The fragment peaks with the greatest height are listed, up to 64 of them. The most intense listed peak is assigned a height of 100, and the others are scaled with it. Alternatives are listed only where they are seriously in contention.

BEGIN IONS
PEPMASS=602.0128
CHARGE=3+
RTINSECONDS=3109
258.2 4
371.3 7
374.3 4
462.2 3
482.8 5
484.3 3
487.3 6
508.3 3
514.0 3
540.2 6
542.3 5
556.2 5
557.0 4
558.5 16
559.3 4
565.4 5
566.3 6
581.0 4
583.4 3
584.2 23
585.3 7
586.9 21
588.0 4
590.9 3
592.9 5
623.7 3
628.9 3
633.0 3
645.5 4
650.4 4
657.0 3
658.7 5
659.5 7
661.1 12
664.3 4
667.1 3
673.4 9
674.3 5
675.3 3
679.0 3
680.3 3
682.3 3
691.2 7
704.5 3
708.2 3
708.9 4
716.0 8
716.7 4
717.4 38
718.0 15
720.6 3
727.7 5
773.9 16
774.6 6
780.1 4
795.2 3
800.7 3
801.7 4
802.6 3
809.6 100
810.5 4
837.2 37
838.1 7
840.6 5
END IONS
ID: SVAIIDKIYQDAIKNI (confidence 0.99)
Modified residues: none
Molecular formula: C82H138N20O25
Theoretical neutral mass: 1803.0142 Da
Share of listed intensity explained: 53%
Backbone bonds with an ion: 10 of 15
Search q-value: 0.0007
Organism: Mesomycoplasma hyopneumoniae
Ions assigned: b3 at 258.2; b4 at 371.3; y3 at 374.3; y8^2+ at 482.8; b5 at 484.3; y4 at 487.3; y5 at 558.5; y5 iso1 at 559.3; y11^2+ at 661.1; y6 at 673.4; y6 iso1 at 674.3; b13^2+ at 716.0; y12^2+ at 717.4; y13^2+ at 773.9; y14^2+ at 809.6; b15^2+ at 837.2; b8 at 840.6

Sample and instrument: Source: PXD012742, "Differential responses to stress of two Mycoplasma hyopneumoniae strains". The study's record names Mesomycoplasma hyopneumoniae J and Mesomycoplasma hyopneumoniae 7448. The sample: strain: 7448; treatment: control (no stress). Enzyme used for proteolysis: trypsin. Recorded with CID fragmentation (instrument: LTQ Orbitrap Elite). Low-resolution MS/MS; allow 0.5 m/z on fragment masses.